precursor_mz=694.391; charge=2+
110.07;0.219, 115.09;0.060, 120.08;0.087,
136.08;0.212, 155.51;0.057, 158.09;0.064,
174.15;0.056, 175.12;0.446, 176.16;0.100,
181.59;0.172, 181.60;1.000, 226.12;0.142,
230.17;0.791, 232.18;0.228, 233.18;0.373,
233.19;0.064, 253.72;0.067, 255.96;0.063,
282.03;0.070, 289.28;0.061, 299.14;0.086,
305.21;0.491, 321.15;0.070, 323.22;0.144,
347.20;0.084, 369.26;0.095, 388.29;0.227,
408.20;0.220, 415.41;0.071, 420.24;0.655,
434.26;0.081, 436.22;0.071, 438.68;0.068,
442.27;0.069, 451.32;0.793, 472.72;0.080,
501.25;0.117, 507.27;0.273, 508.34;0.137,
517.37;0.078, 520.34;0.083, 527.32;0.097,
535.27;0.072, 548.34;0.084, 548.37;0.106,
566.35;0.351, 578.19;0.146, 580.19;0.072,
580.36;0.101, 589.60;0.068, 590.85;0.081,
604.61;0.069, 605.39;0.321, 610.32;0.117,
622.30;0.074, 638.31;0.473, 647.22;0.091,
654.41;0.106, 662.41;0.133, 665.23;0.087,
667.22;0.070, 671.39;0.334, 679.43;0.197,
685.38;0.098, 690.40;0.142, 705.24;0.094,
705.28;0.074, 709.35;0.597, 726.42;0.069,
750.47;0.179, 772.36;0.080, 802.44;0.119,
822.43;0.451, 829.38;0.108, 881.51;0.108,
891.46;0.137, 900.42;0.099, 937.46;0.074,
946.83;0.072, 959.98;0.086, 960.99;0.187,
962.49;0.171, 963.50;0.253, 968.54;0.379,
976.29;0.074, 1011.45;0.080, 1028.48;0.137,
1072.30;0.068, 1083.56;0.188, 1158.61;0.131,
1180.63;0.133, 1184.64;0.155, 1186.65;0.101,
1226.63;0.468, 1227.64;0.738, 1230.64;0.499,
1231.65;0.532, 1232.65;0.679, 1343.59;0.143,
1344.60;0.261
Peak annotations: {"whole tag": 305.21, "b1+": 420.24, "y1+": 451.32, "b2+": 507.27, "y2-H2O+": 548.34, "y2+": 566.35, "a3+": 610.32, "b3+": 638.31, "y3+": 679.43, "precursor-H2O++": 685.38, "b4+": 709.35, "y4+": 750.47, "b5+": 822.43, "y5+": 881.51, "b6+": 937.46, "y6+": 968.54}
Candidate sequences:
  (+304.21)-DSMALS(+27.99)K(+304.21): 90%
Chemical formula: C47[13C]14H104N10[15N]4O19S
Monoisotopic mass: 1386.7674 Da
Backbone bonds with an ion: 6 of 6
Protein: L-serine dehydratase/L-threonine deaminase (Sds, Q8VBT2)
Taxon: Mus musculus

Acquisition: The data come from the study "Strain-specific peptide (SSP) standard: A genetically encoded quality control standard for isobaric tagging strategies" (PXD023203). Biological source: Mus musculus. Recorded for this sample: material: liver; mixed channels: liver from 8 mouse strains (129S1/SvImJ, A/J, C57BL/6J, CAST/EiJ, NOD/ShiLtJ, NZO/HlLtJ, PWK/PhJ, WSB/EiJ). Protease used: trypsin. MS instrument: Orbitrap Eclipse | fragmentation: HCD.